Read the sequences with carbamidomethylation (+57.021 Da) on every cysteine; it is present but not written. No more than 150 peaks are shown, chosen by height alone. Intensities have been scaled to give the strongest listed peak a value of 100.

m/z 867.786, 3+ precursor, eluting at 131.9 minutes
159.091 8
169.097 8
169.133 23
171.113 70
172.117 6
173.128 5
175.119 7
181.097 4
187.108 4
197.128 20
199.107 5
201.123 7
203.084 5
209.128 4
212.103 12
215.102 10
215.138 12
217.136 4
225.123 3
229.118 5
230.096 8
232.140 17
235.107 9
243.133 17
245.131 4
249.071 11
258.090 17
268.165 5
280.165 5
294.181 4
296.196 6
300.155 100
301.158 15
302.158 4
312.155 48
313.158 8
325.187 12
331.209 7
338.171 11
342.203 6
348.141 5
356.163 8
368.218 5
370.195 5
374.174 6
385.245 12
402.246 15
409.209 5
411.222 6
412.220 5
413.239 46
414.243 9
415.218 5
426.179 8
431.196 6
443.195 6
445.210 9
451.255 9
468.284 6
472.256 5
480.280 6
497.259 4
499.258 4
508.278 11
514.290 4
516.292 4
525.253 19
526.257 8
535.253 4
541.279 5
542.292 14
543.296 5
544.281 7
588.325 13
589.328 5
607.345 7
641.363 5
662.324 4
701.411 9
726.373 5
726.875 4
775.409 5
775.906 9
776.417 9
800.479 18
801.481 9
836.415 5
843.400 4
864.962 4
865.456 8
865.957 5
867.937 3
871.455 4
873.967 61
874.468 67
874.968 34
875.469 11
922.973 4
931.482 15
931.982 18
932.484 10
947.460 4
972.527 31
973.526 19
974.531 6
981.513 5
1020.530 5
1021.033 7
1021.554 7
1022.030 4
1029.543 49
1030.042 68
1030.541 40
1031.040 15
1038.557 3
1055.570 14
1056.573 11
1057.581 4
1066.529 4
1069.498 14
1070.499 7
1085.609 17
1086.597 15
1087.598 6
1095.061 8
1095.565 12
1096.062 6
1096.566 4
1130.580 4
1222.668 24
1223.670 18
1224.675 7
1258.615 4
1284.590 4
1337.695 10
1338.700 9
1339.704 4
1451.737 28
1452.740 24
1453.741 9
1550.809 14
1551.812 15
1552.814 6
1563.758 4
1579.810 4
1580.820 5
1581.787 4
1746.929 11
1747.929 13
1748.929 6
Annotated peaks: y1 at 175.119; y2 at 232.140; y3 at 331.209; y4 at 402.246; y5 at 588.325; y6 at 701.411; y7 at 800.479; y9 at 972.527; y10 at 1085.609; y11 at 1222.668; y12 at 1337.695; y13 at 1451.737; y13^2+ at 726.373; y14 at 1550.809; y14^2+ at 775.906; y16 at 1746.929; y16^2+ at 873.967; y17^2+ at 931.482; y19^2+ at 1029.543; y20^2+ at 1095.061; b2 at 171.113; b3 at 300.155; b4 at 413.239; b5 at 544.281; y16-H2O^2+ at 864.962; y16-NH3^2+ at 865.456; y17-NH3^2+ at 922.973; y19-H2O^2+ at 1020.530; y19-NH3^2+ at 1021.033; a4 at 385.245; internal PV-CO at 169.133; internal VD-CO at 187.108; internal PV at 197.128; internal VD at 215.102; internal EL-CO at 215.138; internal LM-CO at 217.136; internal EL-H2O at 225.123; internal VE at 229.118; internal EL at 243.133; internal LM at 245.131; internal PVV at 296.196; internal PVD at 312.155; internal VEL at 342.203; internal ELM-H2O at 356.163; internal ELM at 374.174; internal PVDP at 409.209; internal VDPV at 411.222; internal MPVD at 443.195; internal PVDPV at 508.278; internal PVDPVV at 607.345; internal PVVNDH at 662.324; immonium W at 159.091; b2 iso1 at 172.117; b3 iso1 at 301.158; internal PVD iso1 at 313.158; b4 iso1 at 414.243; y5 iso1 at 589.328; y13^2+ iso1 at 726.875; y7 iso1 at 801.481; y16-NH3^2+ iso1 at 865.957; y16^2+ iso1 at 874.468; y16^2+ iso2 at 874.968; y16^2+ iso3 at 875.469; y17^2+ iso1 at 931.982; y17^2+ iso2 at 932.484; y9 iso1 at 973.526; y9 iso2 at 974.531; y19^2+ iso1 at 1030.042; y19^2+ iso2 at 1030.541; y19^2+ iso3 at 1031.040; y20^2+ iso1 at 1095.565; y20^2+ iso2 at 1096.062; y20^2+ iso3 at 1096.566; y11 iso1 at 1223.670; y11 iso2 at 1224.675; y12 iso1 at 1338.700; y12 iso2 at 1339.704; y13 iso1 at 1452.740; y13 iso2 at 1453.741; y14 iso1 at 1551.812; y14 iso2 at 1552.814; y16 iso1 at 1747.929; y16 iso2 at 1748.929
Possible sequences:
#1 AVELMPVDPVVNDHLGDVLWAVGR - 99%
Molecular formula: C117H185N31O34S | Share of listed intensity explained: 75% | Cleavages seen: 19 of 23
Probable co-eluting peptide: LSDVVKNDLAPCPAVPNLFSIVDD [z=3] - b2 at 201.123; y2 at 249.071; y3 at 348.141; b4 at 415.218; b5 at 514.290; b8 at 871.455; b10 at 1055.570; b15 at 1579.810

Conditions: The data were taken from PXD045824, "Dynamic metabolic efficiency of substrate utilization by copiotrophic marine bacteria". The study covers Alteromonas macleodii and Ruegeria pomeroyi DSS-3. Sample conditions: strain: DSS-3; material: cells; medium: glucose + acetate. The sample was digested using trypsin. Instrument for these spectra: Orbitrap Fusion.